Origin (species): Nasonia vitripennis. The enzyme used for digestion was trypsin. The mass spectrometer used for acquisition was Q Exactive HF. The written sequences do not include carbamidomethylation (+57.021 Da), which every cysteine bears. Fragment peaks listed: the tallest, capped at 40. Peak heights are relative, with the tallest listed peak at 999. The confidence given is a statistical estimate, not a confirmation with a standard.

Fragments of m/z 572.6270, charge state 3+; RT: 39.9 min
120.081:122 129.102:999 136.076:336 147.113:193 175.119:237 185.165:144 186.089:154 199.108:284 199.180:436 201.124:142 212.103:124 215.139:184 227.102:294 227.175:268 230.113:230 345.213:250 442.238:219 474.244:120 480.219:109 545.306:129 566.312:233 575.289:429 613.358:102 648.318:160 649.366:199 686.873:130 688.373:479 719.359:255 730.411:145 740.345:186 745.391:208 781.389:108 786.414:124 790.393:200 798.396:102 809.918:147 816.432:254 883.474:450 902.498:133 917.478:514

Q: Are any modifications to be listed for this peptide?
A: No.

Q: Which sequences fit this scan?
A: PELTELDKAASSEPTK (confidence 99%)

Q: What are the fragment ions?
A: y1-H2O (129.102), b2 (227.102), a2 (199.108), y7 (719.359), y3 (345.213), int. AAS (230.113), y14^2 (745.391), y8 (790.393), y1 (147.113), y6 (648.318), y15^2 (809.918), int. AAS-H2O (212.103), b7 (798.396)